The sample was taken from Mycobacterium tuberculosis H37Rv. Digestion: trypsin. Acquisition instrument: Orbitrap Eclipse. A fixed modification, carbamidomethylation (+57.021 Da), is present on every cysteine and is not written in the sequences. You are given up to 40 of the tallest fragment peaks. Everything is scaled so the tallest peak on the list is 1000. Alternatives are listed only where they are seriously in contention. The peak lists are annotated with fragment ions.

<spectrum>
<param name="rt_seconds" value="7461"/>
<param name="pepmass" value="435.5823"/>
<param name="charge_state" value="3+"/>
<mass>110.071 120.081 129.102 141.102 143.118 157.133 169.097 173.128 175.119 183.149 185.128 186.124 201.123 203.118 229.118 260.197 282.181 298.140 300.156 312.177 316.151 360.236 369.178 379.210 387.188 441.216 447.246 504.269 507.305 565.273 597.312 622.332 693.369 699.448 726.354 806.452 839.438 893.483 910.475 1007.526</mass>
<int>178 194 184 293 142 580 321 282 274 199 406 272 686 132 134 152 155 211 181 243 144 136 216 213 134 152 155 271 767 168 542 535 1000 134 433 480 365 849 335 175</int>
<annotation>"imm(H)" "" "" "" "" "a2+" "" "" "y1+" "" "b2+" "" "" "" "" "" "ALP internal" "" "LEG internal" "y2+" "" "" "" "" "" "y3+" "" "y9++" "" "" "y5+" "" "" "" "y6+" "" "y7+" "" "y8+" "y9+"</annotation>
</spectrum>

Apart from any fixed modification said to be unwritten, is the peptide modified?
No, nothing to report.

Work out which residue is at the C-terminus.
Residue: arginine (R).

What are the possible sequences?
IALPALEGVEHR
Reliability: 99%

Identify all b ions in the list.
b2.

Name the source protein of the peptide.
Possible epoxide hydrolase EphF (Epoxide hydratase) (Arene-oxide hydratase) (ephF, P96811), residues 2 to 13.

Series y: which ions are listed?
y1, y2, y3, y5, y6, y7, y8 and y9.

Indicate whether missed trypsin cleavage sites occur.
Missed sites: 0.